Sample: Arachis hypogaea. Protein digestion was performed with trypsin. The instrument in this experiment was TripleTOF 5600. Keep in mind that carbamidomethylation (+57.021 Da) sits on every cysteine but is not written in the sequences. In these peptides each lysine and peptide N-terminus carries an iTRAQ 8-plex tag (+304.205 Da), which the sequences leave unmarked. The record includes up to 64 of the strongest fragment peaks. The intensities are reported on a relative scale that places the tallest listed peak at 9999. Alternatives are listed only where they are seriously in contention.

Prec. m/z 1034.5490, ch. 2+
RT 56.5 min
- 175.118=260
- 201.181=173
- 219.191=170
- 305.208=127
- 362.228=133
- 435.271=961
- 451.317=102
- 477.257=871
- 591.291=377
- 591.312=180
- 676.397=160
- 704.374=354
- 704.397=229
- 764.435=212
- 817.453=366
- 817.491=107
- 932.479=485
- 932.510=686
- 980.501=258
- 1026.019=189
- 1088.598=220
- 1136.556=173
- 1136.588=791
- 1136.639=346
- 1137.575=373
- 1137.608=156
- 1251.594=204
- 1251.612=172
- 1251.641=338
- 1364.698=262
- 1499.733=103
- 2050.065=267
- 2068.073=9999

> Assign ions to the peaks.
y1 +R at 175.12, y3 +FL at 435.27, y6 +TLD at 764.44, y8 +SE at 980.50, y10 +GV at 1136.59, y11 +D at 1251.61, y12 +I at 1364.70, b1 +G at 362.23, b2 +D at 477.26, b3 +N at 591.31, b4 +L at 704.40, b6 +ID at 932.51, b8 +GV at 1088.60, p-NH3++ at 1026.02, p at 2068.07

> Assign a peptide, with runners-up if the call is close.
GDNLIDGVSETLDFLR
Assignment confidence: 0.99

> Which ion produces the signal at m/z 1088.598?
m/z 1088.598: b8, the first 8 residues (GDNLIDGV), charge 1+.

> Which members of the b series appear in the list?
b1, b2, b3, b4, b6 and b8.

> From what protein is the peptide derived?
Phosphoglycolate phosphatase (Ahy_A04g021029, A0A445DJ24), residues 33 to 48; number of other genes with the same peptide: 1.